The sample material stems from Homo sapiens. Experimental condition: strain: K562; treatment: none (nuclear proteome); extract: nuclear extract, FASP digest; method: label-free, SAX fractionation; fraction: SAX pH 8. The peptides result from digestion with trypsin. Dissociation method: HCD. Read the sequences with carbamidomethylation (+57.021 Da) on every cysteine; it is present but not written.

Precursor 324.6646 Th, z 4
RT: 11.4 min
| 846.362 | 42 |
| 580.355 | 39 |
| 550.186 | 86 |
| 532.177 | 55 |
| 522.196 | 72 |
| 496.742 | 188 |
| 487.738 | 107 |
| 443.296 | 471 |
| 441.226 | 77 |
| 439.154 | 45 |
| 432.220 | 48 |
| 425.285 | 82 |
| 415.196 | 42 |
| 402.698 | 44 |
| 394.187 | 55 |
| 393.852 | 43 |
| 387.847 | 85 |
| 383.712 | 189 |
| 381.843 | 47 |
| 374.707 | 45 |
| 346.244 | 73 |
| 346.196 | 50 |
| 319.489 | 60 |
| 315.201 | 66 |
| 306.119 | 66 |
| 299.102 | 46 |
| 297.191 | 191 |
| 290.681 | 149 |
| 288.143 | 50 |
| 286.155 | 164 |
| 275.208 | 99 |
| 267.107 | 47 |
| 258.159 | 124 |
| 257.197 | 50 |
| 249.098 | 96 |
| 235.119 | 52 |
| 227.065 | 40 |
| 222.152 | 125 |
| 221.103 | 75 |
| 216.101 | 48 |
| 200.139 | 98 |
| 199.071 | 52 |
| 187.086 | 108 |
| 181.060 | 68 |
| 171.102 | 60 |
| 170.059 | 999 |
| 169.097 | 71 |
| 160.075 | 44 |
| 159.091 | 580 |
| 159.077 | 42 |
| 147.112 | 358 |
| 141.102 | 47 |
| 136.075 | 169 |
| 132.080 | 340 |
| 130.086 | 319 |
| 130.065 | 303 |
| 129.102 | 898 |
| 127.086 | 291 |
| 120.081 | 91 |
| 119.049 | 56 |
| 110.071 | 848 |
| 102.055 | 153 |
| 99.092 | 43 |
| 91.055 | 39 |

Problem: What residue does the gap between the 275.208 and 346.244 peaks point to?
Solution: Observed difference: 71.036. Matching residue: alanine (A). Residue mass: 71.037.

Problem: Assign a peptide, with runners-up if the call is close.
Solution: VWEDGEHPAKK
How sure: 0.99

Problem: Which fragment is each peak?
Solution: y1 = 147.11, y2 = 275.21, y3 = 346.24, y4 = 443.30, y4++ = 222.15, y5 = 580.36, y5++ = 290.68, y7++ = 383.71, y8++ = 441.23, b2 = 286.16, b3 = 415.20, y1-H2O = 129.10, y1-NH3 = 130.09, y2-H2O = 257.20, y4-H2O = 425.29, y6-H2O++ = 346.20, y7-H2O++ = 374.71, y8-H2O++ = 432.22, y9-H2O++ = 496.74, a2 = 258.16, int. PA-CO = 141.10, int. PA = 169.10, int. AK = 200.14, int. HP = 235.12, int. EH-H2O = 249.10, int. EH = 267.11, int. PAK = 297.19, int. DGEH = 439.15, Imm-E = 102.06, Imm-H = 110.07, Imm-W = 159.09

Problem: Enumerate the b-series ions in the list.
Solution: b2 and b3.